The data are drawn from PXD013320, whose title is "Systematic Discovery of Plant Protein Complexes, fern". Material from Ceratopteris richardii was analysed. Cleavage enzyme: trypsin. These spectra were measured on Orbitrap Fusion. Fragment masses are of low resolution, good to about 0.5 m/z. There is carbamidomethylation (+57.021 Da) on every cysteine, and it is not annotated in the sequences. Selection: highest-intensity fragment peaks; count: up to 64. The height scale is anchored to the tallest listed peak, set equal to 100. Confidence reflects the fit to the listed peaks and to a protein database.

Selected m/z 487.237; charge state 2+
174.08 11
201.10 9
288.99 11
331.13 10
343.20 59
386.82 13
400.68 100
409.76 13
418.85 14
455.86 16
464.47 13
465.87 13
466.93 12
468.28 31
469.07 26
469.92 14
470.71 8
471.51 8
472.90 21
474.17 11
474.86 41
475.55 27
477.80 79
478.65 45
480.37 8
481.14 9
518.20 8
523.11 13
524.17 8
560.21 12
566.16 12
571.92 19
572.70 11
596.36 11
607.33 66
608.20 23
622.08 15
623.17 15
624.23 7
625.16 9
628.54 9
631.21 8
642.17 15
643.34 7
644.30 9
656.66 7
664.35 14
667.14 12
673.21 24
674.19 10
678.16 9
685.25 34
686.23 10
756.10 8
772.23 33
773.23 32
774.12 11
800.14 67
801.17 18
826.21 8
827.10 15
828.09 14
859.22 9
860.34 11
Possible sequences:
1) (ac)-MDPEQIAK - probable
Modified residues: acetylation on the N-terminus
Elemental formula: C41H68N10O15S
Cleavages seen: 5 of 7
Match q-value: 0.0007
Measured neutral mass: 972.459 Da
Order not shown by the fragments: P3-Q5
Fragment annotation: 288.99 = b2; 331.13 = y3; 343.20 = y6²⁺; 400.68 = y7²⁺; 477.80 = parent-H2O²⁺; 685.25 = y6; 686.23 = y6 iso1; 756.10 = b6; 800.14 = y7; 801.17 = y7 iso1; 827.10 = b7